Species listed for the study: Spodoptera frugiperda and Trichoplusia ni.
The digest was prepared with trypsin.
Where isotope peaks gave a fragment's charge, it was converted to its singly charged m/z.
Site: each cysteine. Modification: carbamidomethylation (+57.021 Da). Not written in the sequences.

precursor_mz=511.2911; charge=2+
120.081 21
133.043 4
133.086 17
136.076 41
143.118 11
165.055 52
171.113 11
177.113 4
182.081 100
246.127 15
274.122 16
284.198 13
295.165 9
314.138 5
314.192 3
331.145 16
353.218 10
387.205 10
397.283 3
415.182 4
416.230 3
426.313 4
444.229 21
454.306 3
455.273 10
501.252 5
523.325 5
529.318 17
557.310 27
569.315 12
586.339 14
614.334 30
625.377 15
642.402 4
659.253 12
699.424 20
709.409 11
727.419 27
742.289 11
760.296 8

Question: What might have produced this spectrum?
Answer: CLLGLLGLY (confidence 98%)

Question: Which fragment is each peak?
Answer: 182.081 -> y1, 295.165 -> y2, 274.122 -> b2, 387.205 -> b3, 444.229 -> b4, 557.310 -> b5, 727.419 -> b7, 709.409 -> b7-H2O, 133.043 -> a1, 246.127 -> a2, 416.230 -> a4, 529.318 -> a5, 699.424 -> a7, 143.118 -> internal LG-CO, 171.113 -> internal LG, 284.198 -> internal LLG, 397.283 -> internal LLGL, 136.076 -> Y immonium